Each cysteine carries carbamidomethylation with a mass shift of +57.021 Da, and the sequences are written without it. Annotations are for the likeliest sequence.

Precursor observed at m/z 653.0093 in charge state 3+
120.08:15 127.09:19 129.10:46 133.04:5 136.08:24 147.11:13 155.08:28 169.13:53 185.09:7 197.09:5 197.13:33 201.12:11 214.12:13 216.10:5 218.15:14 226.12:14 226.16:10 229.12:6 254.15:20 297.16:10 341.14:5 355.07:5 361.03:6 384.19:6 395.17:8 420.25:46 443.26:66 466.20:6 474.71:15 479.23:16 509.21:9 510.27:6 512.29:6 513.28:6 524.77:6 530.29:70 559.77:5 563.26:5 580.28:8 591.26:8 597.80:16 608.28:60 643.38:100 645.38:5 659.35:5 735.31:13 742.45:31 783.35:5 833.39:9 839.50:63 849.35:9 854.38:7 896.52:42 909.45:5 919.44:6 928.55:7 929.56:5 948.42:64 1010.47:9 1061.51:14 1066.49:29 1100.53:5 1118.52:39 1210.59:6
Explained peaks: 147.11 -> y1+, 218.15 -> y2+, 443.26 -> y4+, 530.29 -> y5+, 643.38 -> y6+, 742.45 -> y7+, 839.50 -> y8+, 420.25 -> y8++, 896.52 -> y9+, 214.12 -> b2+, 479.23 -> b5+, 608.28 -> b6+, 833.39 -> b9+, 948.42 -> b10+, 474.71 -> b10++, 1061.51 -> b11+, 1118.52 -> b12+, 559.77 -> b12++, 129.10 -> y1-H2O+, 201.12 -> y2-NH3+, 512.29 -> y5-H2O+, 197.09 -> b2-NH3+, 591.26 -> b6-NH3+, 466.20 -> b10-NH3++, 1100.53 -> b12-H2O+, 580.28 -> a6+, 127.09 -> int PG-CO, 155.08 -> int PG, 169.13 -> int PV-CO, 185.09 -> int SP, 197.13 -> int PV, 226.12 -> int PQ, 229.12 -> int DL, 254.15 -> int GPV, 297.16 -> int PQA, 341.14 -> int PGAD, 384.19 -> int SPQA, 395.17 -> int AGHE
Sequence: VNAGHEPGADLGPVISPQAK
How sure: 99%
Close rivals: none close
Calculated mass: 1956.0065 Da
Explained intensity: 81%
Backbone bonds with an ion: 13 of 19
Residues whose order the peaks leave open: V1-N2, A3-H5, P7-A9, P17-Q18

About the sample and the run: The peptides result from digestion with trypsin. The peptides were measured on Q Exactive HF.